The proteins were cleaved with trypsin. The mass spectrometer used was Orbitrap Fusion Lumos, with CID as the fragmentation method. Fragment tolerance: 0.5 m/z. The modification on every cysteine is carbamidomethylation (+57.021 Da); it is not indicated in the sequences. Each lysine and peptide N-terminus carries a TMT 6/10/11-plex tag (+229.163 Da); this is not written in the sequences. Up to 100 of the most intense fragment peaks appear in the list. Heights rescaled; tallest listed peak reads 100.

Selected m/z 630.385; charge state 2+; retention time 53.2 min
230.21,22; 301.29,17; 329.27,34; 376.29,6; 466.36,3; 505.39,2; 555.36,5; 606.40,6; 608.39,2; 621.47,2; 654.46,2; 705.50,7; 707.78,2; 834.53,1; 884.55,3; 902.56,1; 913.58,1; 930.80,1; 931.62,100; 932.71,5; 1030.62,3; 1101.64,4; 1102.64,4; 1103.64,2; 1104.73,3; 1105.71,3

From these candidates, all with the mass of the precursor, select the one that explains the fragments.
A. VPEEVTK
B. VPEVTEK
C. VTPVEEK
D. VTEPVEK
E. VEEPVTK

Choice B, VPEVTEK.

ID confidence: almost certain
Peaks accounted for:
301.29	a1
329.27	b1
376.29	y1
466.36	y6(2+)
505.39	y2
555.36	b3
606.40	y3
654.46	b4
705.50	y4
834.53	y5
884.55	b6
913.58	y6-18
931.62	y6
932.71	y6 iso1